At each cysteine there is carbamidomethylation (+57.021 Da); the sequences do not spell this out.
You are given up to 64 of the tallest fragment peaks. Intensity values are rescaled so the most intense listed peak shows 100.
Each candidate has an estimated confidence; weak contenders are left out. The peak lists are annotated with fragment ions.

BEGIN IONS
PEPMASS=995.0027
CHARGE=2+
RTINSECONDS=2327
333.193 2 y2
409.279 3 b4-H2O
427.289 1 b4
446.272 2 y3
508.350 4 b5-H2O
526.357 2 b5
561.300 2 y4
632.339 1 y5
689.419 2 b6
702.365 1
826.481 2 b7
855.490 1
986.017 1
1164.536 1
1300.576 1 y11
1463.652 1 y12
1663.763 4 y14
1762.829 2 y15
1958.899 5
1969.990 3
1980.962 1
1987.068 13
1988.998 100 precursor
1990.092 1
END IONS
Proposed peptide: LLVTVYHTDDEAADLWK
Certainty: 0.99
Could also be: none in contention
Chemical formula: C91H137N21O29 | Cleavages seen: 10 of 16 | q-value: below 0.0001 | Source protein: Alanine--tRNA ligase (alaS, Q9A5C1) | Organism: Caulobacter vibrioides

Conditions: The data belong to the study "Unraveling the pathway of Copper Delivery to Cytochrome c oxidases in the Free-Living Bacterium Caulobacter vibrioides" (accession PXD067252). The sample was obtained from Caulobacter vibrioides NA1000. Experimental condition: strain: NA1000; material: whole cells. Digestion protease: trypsin. Instrument of acquisition: timsTOF Pro.